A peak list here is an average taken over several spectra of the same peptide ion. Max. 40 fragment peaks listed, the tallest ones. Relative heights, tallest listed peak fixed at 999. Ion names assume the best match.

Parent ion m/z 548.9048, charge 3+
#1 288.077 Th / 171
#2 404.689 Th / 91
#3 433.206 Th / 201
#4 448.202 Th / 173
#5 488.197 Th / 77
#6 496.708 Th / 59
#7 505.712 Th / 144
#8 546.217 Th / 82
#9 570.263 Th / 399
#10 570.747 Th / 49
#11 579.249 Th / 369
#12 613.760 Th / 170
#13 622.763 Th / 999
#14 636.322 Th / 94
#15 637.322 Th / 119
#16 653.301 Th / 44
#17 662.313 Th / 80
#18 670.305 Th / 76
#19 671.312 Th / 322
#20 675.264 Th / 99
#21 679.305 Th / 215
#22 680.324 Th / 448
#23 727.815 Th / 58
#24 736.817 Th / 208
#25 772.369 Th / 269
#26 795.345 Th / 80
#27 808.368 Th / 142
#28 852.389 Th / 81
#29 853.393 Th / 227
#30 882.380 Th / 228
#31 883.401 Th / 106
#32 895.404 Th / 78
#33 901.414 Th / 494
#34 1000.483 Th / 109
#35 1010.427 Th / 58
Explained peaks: 433.21 [y4+]; 570.26 [y5+ +H]; 671.31 [y6+ +T]; 808.37 [y7+ +H]; 404.69 [y7++]; 895.40 [y8+ +S]; 448.20 [y8++]; 1010.43 [y9+ +D]; 505.71 [y9++]; 579.25 [y10++ +F]; 622.76 [y11++ +S]; 679.31 [y12++ +L]; 736.82 [y13++ +D]; 288.08 [b3+ +GDD]; 488.20 [b5+ +LS]; 653.30 [y6-H2O+]; 496.71 [y9-H2O++]; 570.75 [y10-NH3++]; 613.76 [y11-H2O++]; 670.31 [y12-H2O++]; 727.82 [y13-H2O++]
Top candidate: GDDLSFDSHTHGNSR, almost certain
Elemental formula: C66H97N23O27; Calculated monoisotopic mass: 1643.6924 Da; Explained intensity: 62%; Cleavages seen: 10 of 14

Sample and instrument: The analysed material came from Zea mays. Fragmentation = CID.